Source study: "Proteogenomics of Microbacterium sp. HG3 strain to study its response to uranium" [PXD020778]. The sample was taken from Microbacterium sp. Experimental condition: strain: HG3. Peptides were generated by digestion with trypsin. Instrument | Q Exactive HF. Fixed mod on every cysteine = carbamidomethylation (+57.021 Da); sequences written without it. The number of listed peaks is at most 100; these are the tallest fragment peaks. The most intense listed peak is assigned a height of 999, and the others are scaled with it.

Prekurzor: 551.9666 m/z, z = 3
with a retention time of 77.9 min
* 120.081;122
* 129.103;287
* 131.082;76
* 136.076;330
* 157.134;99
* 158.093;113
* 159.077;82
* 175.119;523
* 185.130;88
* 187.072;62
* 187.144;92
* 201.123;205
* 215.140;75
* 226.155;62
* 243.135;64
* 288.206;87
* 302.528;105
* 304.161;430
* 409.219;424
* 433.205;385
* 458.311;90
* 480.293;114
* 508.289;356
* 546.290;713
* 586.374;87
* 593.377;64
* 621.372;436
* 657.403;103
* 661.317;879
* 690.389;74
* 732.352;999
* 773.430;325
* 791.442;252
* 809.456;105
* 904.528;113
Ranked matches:
1) SALHVLSTLADLEER, 99%
Modified residues: none
Precursor mass error: +2.8 ppm
Explained intensity: 81%
Bond coverage: 11 of 14
Peak identities: 131.082 [a2], 157.134 [internal-AL-CO], 158.093 [y1-NH3], 159.077 [b2], 175.119 [y1], 185.130 [internal-AL], 187.072 [internal-AD], 187.144 [internal-TL-CO], 201.123 [internal-LS], 215.140 [internal-TL], 243.135 [internal-LE], 304.161 [y2], 409.219 [b4], 433.205 [y3], 480.293 [a5], 508.289 [b5], 546.290 [y4], 593.377 [a6], 621.372 [b6], 661.317 [y5], 690.389 [b7-H2O], 732.352 [y6], 791.442 [b8-H2O], 809.456 [b8], 904.528 [b9-H2O]